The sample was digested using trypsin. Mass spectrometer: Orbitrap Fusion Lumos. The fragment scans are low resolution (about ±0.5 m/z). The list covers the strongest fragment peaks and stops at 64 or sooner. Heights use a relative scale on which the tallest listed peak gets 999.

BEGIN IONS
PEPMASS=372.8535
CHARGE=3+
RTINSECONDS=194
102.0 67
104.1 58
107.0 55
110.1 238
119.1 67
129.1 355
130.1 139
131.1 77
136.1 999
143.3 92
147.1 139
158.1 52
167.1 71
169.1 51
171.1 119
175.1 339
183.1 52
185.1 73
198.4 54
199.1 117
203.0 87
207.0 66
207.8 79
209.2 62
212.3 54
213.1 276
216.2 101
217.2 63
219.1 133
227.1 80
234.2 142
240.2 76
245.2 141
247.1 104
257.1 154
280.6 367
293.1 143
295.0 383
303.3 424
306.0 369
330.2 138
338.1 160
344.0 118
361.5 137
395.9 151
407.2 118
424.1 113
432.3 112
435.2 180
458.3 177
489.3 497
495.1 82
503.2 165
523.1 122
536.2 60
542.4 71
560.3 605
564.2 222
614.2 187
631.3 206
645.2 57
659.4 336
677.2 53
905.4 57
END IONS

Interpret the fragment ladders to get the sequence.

Precursor m/z 372.8535 at 3+ works out to 1115.539 Da neutral mass.

The y-ion series, read from the C-terminus, with a start of 19.018 (water plus a proton):
y1 175.1: +156.1 = R
y2 303.3: +128.2 = K/Q
y3 432.3: +129.0 = E
y4 489.3: +57.0 = G
y5 560.3: +71.0 = A
y6 659.4: +99.1 = V
y8 905.4: +246.0 = a gap (could be D + M, or F + V, or M(+15.99) + V, in either order)
Delta mass, final y ion to intact peptide (MH+): 211.1 = a gap (could be N + P, in either order)

Result: [gap 211.1][gap 246.0]VAGE(K/Q)R, incomplete where a mass is shown.

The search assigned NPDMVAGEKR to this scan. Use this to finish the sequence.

The gap of 211.1 is NP, calculated 211.096.
The gap of 246.0 is DM, calculated 246.067.
The peptide's calculated mass is 1115.539 Da.

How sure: very strong, 99%
Fragment assignments:
mz,ion
104.1,imm M
158.1,y(1)-NH3
175.1,y(1)
245.2,y(4)^2+
280.6,y(5)^2+
303.3,y(2)
330.2,y(6)^2+
395.9,y(7)^2+
432.3,y(3)
458.3,b(4)
489.3,y(4)
542.4,y(5)-H2O
560.3,y(5)
659.4,y(6)
905.4,y(8)